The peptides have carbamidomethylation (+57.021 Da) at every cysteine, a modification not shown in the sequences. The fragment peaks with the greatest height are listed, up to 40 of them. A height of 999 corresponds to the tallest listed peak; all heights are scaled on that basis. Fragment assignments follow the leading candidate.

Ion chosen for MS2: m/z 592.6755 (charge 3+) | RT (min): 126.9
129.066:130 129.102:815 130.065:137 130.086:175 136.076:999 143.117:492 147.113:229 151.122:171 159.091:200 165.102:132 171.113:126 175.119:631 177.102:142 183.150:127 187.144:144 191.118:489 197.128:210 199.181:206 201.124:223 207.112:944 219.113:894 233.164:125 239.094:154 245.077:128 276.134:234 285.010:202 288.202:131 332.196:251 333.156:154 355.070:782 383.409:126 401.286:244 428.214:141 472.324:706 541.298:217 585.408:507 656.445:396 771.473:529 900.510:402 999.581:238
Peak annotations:
y1 +R: 175.12
y2 +I: 288.20
y3 +L: 401.29
y4 +A: 472.32
y5 +L: 585.41
y6 +A: 656.45
y7 +D: 771.47
y8 +E: 900.51
y9 +V: 999.58
b2 +AF: 219.11
b3 +I: 332.20
a2: 191.12
internal LG-28: 143.12
internal LG: 171.11
internal ED: 245.08
internal FQ: 276.13
internal GFQ: 333.16
Potential peptides:
#1 AFILGFQVEDALALIR	99%
Modifications: none
Molecular formula: C84H134N20O22
Error: +3.7 ppm
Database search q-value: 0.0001
Protein: RNA-binding protein PNO1 (PNO1, Q9NRX1)
Precursor neutral mass: 1775.005 Da

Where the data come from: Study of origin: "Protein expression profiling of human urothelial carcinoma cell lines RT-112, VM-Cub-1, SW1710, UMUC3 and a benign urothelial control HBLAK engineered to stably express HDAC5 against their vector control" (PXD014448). This one is from Homo sapiens. Experimental condition: strain: UM-UC-3; material: cultured cells; genotype: HDAC5 overexpression (lentiviral); health: urothelial carcinoma; medium: DMEM GlutaMAX with 10% fetal calf serum. Digest: trypsin. The instrument was Q Exactive, and the fragmentation method was HCD.